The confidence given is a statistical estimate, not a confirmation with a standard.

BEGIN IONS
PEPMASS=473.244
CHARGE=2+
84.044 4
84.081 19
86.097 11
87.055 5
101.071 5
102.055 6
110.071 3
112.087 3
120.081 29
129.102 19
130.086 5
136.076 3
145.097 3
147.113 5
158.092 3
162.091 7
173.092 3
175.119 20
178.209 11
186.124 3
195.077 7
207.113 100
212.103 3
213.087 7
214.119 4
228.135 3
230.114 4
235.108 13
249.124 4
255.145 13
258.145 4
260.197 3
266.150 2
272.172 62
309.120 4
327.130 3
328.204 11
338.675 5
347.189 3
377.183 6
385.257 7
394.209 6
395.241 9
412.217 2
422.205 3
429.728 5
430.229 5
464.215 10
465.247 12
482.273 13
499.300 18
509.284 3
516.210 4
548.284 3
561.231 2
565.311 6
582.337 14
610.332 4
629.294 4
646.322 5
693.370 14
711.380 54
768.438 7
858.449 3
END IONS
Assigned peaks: none made
Ranked matches: unknown
Neutral mass: 944.473 Da

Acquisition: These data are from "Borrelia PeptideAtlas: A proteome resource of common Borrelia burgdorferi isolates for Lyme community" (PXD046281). The sample material stems from Borreliella burgdorferi. Sample details: run type: fraction series; strain: B31-5A4; extract: total proteome, high pH reversed-phase fractionation; fraction: fraction 2.